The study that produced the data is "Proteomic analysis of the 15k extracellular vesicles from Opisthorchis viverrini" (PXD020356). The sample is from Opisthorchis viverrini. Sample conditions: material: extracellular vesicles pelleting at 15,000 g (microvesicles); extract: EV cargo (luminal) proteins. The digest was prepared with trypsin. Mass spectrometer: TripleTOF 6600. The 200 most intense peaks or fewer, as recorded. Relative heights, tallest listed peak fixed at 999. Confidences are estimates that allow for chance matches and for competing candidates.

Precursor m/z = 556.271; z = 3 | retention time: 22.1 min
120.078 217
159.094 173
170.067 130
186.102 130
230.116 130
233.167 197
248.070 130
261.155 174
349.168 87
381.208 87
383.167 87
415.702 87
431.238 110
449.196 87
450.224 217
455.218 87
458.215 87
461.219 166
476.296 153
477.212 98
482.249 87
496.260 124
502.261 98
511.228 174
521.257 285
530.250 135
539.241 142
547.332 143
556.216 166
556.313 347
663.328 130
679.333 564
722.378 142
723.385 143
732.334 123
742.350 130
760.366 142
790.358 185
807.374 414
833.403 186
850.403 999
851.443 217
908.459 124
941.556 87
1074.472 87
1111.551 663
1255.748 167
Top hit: SC[Carbamidomethyl]ELVGLTQGTATDSK (prob. 90%)
Calculated mass: 1665.7880 Da; Matched intensity: 24%; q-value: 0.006; Protein match: Oxidoreductase, short chain dehydrogenase/reductase family protein (X801_05569, A0A1S8WW40); Neutral mass: 1665.791 Da; Stretches of unproven order: S1-C2, E3-T8, G10-T11, D14-K16
Fragment ions: 679.333 y7, 807.374 y8, 521.257 y5, 450.224 y4, 790.358 y8-NH3, 230.116 GTA internal, 248.070 b2, 502.261 y10-H2O²⁺, 349.168 y3